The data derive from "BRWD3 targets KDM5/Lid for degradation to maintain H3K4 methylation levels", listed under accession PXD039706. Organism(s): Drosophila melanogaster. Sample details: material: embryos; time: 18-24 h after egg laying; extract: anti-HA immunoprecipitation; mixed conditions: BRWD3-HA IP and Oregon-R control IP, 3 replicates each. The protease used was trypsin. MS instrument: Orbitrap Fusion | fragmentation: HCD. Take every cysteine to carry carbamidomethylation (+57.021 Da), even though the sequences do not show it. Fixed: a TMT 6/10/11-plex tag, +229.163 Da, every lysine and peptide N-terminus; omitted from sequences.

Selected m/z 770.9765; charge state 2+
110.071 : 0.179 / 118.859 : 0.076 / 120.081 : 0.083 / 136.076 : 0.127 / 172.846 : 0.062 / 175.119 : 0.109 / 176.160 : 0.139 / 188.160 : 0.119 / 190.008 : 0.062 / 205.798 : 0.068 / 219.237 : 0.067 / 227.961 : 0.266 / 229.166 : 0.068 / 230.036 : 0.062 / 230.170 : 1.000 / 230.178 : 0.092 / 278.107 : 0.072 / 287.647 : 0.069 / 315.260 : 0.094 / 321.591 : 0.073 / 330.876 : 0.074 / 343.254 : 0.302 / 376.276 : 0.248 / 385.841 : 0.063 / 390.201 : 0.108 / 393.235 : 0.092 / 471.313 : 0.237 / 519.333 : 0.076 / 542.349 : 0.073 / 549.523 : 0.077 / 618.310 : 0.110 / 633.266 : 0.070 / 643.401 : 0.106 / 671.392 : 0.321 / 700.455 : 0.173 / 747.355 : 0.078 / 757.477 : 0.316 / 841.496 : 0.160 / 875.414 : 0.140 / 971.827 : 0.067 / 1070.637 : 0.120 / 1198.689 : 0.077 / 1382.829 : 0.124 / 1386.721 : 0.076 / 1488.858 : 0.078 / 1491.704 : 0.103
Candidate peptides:
1) LQAEIGPLNK (confident, 99%)
Mods: only the fixed ones
Calculated monoisotopic mass: 1539.9390 Da
Share of listed intensity explained: 51%
Source protein: Laminin subunit beta-1 (LanB1, P11046)
Peak assignments:
110.071 : 0.179 unknown / 118.859 : 0.076 unknown / 120.081 : 0.083 unknown / 136.076 : 0.127 unknown / 172.846 : 0.062 unknown / 175.119 : 0.109 unknown / 176.160 : 0.139 unknown / 188.160 : 0.119 unknown / 190.008 : 0.062 unknown / 205.798 : 0.068 unknown / 219.237 : 0.067 unknown / 227.961 : 0.266 unknown / 229.166 : 0.068 unknown / 230.036 : 0.062 unknown / 230.170 : 1.000 whole tag / 230.178 : 0.092 unknown / 278.107 : 0.072 unknown / 287.647 : 0.069 unknown / 315.260 : 0.094 a1 / 321.591 : 0.073 unknown / 330.876 : 0.074 unknown / 343.254 : 0.302 b1 / 376.276 : 0.248 y1 / 385.841 : 0.063 unknown / 390.201 : 0.108 unknown / 393.235 : 0.092 unknown / 471.313 : 0.237 b2 / 519.333 : 0.076 unknown / 542.349 : 0.073 b3 / 549.523 : 0.077 unknown / 618.310 : 0.110 unknown / 633.266 : 0.070 unknown / 643.401 : 0.106 a4 / 671.392 : 0.321 b4 / 700.455 : 0.173 y4 / 747.355 : 0.078 unknown / 757.477 : 0.316 y5 / 841.496 : 0.160 b6 / 875.414 : 0.140 unknown / 971.827 : 0.067 unknown / 1070.637 : 0.120 y8 / 1198.689 : 0.077 y9 / 1382.829 : 0.124 unknown / 1386.721 : 0.076 unknown / 1488.858 : 0.078 unknown / 1491.704 : 0.103 unknown